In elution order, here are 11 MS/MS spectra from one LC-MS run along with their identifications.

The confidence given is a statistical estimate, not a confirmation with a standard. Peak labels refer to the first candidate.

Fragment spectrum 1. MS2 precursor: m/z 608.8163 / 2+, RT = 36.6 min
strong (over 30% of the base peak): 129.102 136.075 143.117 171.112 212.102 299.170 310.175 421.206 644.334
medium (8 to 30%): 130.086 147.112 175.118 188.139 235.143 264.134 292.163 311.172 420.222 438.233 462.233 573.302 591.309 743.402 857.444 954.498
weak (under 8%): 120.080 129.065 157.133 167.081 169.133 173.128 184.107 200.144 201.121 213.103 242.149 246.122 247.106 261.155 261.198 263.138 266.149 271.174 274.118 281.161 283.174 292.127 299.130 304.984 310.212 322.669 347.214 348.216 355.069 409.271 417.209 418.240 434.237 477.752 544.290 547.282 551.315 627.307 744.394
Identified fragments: 136.08 [Imm-Y], 175.12 [y1], 235.14 [a2], 263.14 [b2], 311.17 [internal VPN], 322.67 [y6(2+)], 418.24 [y4], 420.22 [y8-H2O(2+)], 477.75 [y9(2+)], 547.28 [y5], 573.30 [b5], 627.31 [y6-NH3], 644.33 [y6], 743.40 [y7], 857.44 [y8], 954.50 [y9]
Putative peptide: YVPNVPEGSVR
Assignment confidence: very high

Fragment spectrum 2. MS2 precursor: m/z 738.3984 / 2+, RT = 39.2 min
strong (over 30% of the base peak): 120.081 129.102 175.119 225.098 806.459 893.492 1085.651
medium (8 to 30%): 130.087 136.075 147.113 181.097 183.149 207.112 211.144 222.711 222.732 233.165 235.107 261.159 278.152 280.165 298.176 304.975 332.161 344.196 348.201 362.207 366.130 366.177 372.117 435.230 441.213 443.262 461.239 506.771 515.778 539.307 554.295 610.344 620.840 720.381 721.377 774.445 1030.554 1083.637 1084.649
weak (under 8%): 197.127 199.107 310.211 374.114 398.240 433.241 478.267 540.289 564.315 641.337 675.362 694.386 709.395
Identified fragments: 120.08 [Imm-F], 175.12 [y1], 207.11 [a2], 235.11 [b2], 332.16 [b3], 348.20 [internal PLH], 506.77 [y10-H2O(2+)], 515.78 [y10(2+)], 539.31 [y5], 610.34 [y6], 620.84 [y12(2+)], 694.39 [y13(2+)], 806.46 [y8], 893.49 [y9], 1030.55 [y10]
Putative peptide: SFPLHSPVAGVAHR selected as M+1
Assignment confidence: very high

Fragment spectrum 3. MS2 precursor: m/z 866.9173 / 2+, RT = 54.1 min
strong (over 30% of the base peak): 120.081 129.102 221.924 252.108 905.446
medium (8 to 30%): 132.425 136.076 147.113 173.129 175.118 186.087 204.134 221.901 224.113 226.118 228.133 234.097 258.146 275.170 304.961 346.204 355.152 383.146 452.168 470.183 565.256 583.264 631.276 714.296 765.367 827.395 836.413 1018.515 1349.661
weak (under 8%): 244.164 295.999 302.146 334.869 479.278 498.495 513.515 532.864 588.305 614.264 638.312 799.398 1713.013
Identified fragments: 129.10 [y1-H2O], 136.08 [Imm-Y], 147.11 [y1], 204.13 [y2], 224.11 [a3], 234.10 [b3-H2O], 252.11 [b3], 258.15 [y3-NH3], 275.17 [y3], 346.20 [y4], 355.15 [a4], 383.15 [b4], 452.17 [b5-H2O], 470.18 [b5], 565.26 [b6-H2O], 583.26 [b6], 588.31 [y6], 714.30 [b7], 827.40 [b8], 905.45 [y9], 1018.52 [y10]
Putative peptide: GGHMSLMLPGYNQAAGK selected as M+1
Assignment confidence: very high

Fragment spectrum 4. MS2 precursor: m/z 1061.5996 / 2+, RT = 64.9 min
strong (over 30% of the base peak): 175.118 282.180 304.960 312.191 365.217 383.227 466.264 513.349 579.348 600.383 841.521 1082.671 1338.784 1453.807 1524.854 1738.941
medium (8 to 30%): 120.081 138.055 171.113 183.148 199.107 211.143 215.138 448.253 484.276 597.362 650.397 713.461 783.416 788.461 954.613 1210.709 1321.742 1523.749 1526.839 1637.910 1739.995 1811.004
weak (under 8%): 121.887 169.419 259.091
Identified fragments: 171.11 [a2], 175.12 [y1], 183.15 [internal PL-CO], 199.11 [b2], 211.14 [internal PL], 215.14 [internal TI], 282.18 [internal PLA], 312.19 [b3], 365.22 [b4-H2O], 383.23 [b4], 466.26 [b5-H2O], 484.28 [b5], 513.35 [y4], 579.35 [b6-H2O], 597.36 [b6], 600.38 [y5], 713.46 [y6], 783.42 [b8], 841.52 [y7], 954.61 [y8], 1082.67 [y9], 1210.71 [y10], 1321.74 [y11-NH3], 1338.78 [y11], 1453.81 [y12], 1524.85 [y13], 1637.91 [y14]
Putative peptide: TPLATIADQQQLQLSPLKR selected as M+1
Assignment confidence: very high

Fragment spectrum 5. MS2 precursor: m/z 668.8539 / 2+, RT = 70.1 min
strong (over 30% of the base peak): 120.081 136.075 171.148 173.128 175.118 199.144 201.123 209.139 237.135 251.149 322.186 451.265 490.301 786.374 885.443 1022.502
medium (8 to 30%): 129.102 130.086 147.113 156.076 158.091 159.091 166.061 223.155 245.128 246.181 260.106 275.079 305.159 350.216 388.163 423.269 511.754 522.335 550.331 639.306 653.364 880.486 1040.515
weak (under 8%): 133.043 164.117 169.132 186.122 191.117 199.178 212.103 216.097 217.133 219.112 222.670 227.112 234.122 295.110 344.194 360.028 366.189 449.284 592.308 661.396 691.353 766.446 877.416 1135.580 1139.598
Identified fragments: 120.08 [Imm-F], 158.09 [y1-NH3], 173.13 [a2], 175.12 [y1], 201.12 [b2], 209.14 [internal HV-CO], 223.16 [internal LH-CO], 237.14 [internal HV], 251.15 [internal LH], 305.16 [y2-NH3], 322.19 [y2], 350.22 [internal LHV], 423.27 [a4], 451.27 [b4], 511.75 [y8(2+)], 522.34 [a5], 550.33 [b5], 639.31 [y5], 786.37 [y6], 885.44 [y7], 1022.50 [y8], 1135.58 [y9]
Putative peptide: SLLHVFSTEFR selected as M+1
Assignment confidence: very high

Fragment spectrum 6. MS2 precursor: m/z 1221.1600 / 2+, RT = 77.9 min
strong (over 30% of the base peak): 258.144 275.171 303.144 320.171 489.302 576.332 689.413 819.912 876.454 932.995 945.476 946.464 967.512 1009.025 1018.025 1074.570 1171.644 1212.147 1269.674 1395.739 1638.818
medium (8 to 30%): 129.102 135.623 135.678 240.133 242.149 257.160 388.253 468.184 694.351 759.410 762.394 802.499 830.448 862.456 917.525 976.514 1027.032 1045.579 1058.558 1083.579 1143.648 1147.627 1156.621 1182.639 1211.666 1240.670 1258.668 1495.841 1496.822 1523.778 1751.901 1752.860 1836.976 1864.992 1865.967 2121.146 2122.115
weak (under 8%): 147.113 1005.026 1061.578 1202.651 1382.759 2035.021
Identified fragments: 129.10 [y1-H2O], 147.11 [y1], 242.15 [internal IQ], 257.16 [y2-H2O], 258.14 [y2-NH3], 275.17 [y2], 303.14 [b2-NH3], 320.17 [b2], 388.25 [y3], 468.18 [internal SHQD], 489.30 [y4], 576.33 [y5], 689.41 [y6], 759.41 [b6], 762.39 [b13(2+)], 802.50 [y7], 819.91 [b14(2+)], 830.45 [b7], 876.45 [b15(2+)], 917.53 [y8], 933.00 [b16(2+)], 945.48 [b8], 967.51 [b17-H2O(2+)], 976.51 [b17(2+)], 1018.03 [b18-H2O(2+)], 1027.03 [b18(2+)], 1045.58 [y9], 1058.56 [b9], 1074.57 [b19-H2O(2+)], 1083.58 [b19(2+)], 1143.65 [a10], 1171.64 [b10], 1182.64 [y10], 1212.15 [prec-NH3(2+)], 1240.67 [b11-H2O], 1258.67 [b11], 1269.67 [y11], 1382.76 [y12], 1395.74 [b12], 1495.84 [y13], 1523.78 [b13], 1638.82 [b14], 1751.90 [b15], 1864.99 [b16], 2121.15 [y19]
Putative peptide: YRPQTLADLISHQDILSTIQK selected as M+1
Assignment confidence: very high

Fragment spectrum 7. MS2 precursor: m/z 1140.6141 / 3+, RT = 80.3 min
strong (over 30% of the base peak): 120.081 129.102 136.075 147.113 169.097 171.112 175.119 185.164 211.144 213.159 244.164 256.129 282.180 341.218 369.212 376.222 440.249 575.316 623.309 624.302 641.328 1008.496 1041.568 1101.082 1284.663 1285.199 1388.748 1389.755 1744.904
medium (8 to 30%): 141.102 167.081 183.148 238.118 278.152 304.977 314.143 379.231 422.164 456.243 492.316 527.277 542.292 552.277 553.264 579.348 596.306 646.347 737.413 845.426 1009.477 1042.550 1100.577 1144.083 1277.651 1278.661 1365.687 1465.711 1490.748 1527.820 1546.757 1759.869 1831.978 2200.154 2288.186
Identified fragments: 120.08 [Imm-F], 129.10 [y1-H2O], 147.11 [y1], 238.12 [internal PTG-H2O], 244.16 [y2], 256.13 [internal PTG], 282.18 [internal LAP], 369.21 [internal PTGL], 379.23 [internal APLP], 440.25 [internal PTGLA], 456.24 [internal PSALS], 492.32 [internal PLPAL], 552.28 [b6-H2O], 553.26 [b6-NH3], 575.32 [y5], 579.35 [internal PLPALS], 623.31 [b7-H2O], 624.30 [b7-NH3], 641.33 [b7], 646.35 [y6], 1041.57 [y10], 1100.58 [y22(2+)], 1101.08 [y22(2+) 13C], 1144.08 [y23(2+)], 1284.66 [y26(2+)], 1388.75 [y13], 1389.76 [y28(2+)], 1744.90 [y17], 1831.98 [y18], 2200.15 [y22]
Putative peptide: NSPTGLAPLPALSPSALSPASTPHLPNLAAPSFPK selected as M+1
Assignment confidence: high

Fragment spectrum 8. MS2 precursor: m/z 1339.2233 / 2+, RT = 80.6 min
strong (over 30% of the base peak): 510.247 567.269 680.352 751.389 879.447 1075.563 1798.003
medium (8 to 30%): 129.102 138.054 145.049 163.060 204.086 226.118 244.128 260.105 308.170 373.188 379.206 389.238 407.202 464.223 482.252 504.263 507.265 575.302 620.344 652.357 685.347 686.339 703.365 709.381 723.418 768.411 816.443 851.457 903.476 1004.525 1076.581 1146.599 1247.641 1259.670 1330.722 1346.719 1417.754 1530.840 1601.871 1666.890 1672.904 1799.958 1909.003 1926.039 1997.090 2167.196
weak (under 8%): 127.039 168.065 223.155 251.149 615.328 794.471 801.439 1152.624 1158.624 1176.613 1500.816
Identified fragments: 223.16 [internal LH-CO], 226.12 [internal QP], 244.13 [internal DK], 251.15 [internal LH], 260.11 [b2], 308.17 [internal LHG], 373.19 [b3], 379.21 [internal QLH], 389.24 [y3], 482.25 [a4], 504.26 [y4], 510.25 [b4], 567.27 [b5], 575.30 [y5], 652.36 [a6], 680.35 [b6], 685.35 [y6-H2O], 686.34 [y6-NH3], 703.37 [y6], 709.38 [b14(2+)], 751.39 [b7], 801.44 [b16(2+)], 816.44 [y7], 851.46 [a8], 879.45 [b8], 903.48 [y8], 1004.53 [y9], 1075.56 [b10], 1146.60 [y11], 1152.62 [y23(2+)], 1176.61 [b11], 1247.64 [b12], 1259.67 [y12], 1330.72 [y13], 1346.72 [b13], 1417.75 [b14], 1500.82 [y15], 1530.84 [b15], 1601.87 [b16], 1672.90 [b17], 1798.00 [y18], 1909.00 [y19-NH3], 1926.04 [y19], 1997.09 [y20], 2167.20 [y22]
Putative peptide: MQLHGIAQPVTAVALAATSLQADKEI selected as M+1
Assignment confidence: very high

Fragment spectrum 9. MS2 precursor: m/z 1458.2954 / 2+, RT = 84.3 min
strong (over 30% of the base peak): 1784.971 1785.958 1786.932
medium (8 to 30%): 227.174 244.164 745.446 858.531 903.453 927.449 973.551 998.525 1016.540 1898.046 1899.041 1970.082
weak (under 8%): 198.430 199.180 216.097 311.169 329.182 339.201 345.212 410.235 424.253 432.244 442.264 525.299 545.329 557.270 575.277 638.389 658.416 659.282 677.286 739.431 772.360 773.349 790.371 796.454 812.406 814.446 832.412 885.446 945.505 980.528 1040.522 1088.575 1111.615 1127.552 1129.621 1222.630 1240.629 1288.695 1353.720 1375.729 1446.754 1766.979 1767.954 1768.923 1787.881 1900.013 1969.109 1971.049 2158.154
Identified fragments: 199.18 [a2], 216.10 [internal SQ], 227.17 [b2], 244.16 [y2], 311.17 [internal LSQ-H2O], 329.18 [internal LSQ], 339.20 [internal PLQ], 345.21 [y3], 432.24 [y4], 442.26 [internal LLSQ], 545.33 [y5], 638.39 [b6-H2O], 658.42 [y6], 739.43 [b7-H2O], 745.45 [y7], 796.45 [b8-H2O], 858.53 [y8], 945.51 [b9], 973.55 [y9], 998.53 [b10-H2O], 1016.54 [b10], 1088.58 [y10], 1111.62 [b11-H2O], 1129.62 [b11], 1288.70 [y12], 1375.73 [y13], 1446.75 [y14], 1767.95 [y17-NH3], 1784.97 [y17], 1898.05 [y18], 1899.04 [y18 13C], 1969.11 [y19]
Putative peptide: ILLSQTTGMAIPLQASSLDDISLLSTPK selected as M+2
Assignment confidence: very high

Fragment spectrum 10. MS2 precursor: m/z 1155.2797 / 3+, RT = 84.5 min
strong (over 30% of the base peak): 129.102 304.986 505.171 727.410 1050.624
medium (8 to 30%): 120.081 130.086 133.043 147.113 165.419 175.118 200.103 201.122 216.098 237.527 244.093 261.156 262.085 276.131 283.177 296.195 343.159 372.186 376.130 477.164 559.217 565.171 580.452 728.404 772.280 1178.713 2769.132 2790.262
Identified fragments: 129.10 [y1-H2O], 130.09 [y1-NH3], 133.04 [a1], 147.11 [y1], 201.12 [internal SI], 216.10 [internal TN], 244.09 [internal NE], 261.16 [y2], 262.09 [b2], 343.16 [internal NEV], 372.19 [y3-NH3], 376.13 [b3], 505.17 [b4], 727.41 [y7], 1050.62 [y10]
Putative peptide: C[Carbamidomethyl]TNEVNASILQSQQEIIENLKPLLPAGIQNK selected as M+1
Assignment confidence: high

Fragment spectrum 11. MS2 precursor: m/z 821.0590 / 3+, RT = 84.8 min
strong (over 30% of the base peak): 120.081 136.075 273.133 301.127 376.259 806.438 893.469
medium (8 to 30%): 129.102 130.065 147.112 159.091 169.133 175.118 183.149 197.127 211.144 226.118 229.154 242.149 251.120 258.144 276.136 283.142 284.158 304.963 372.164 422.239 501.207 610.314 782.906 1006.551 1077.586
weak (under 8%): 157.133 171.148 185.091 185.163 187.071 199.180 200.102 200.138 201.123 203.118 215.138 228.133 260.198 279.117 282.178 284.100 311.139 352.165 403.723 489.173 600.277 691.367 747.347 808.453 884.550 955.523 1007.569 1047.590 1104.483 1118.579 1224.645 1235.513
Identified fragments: 120.08 [Imm-F], 129.10 [y1-H2O], 147.11 [y1], 159.09 [Imm-W], 169.13 [internal PV-CO], 185.09 [internal SP], 187.07 [internal GE], 197.13 [internal PV], 201.12 [internal IS], 251.12 [internal MF-CO], 258.14 [y2-NH3], 273.13 [a2], 279.12 [internal MF], 284.10 [b2-NH3], 284.16 [internal SPV], 301.13 [b2], 372.16 [b3], 403.72 [y7(2+)], 422.24 [y3], 501.21 [b4], 600.28 [b5], 610.31 [y5], 691.37 [y6-H2O], 747.35 [b6], 806.44 [y7], 893.47 [y8], 1006.55 [y9], 1077.59 [y10], 1104.48 [b10], 1224.65 [y11], 1235.51 [b11]
Putative peptide: NWAEVFGEGNMFAISPVSTFQK selected as M+2
Assignment confidence: very high

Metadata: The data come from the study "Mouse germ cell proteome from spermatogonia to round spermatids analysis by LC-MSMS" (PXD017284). The sample is from Mus musculus. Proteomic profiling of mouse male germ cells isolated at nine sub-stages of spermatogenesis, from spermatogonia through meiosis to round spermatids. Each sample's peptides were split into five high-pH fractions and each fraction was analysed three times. The sample: material: male germ cells; fraction: fraction 5. enzyme=trypsin. Spectra from Q Exactive HF, fragmentation method HCD.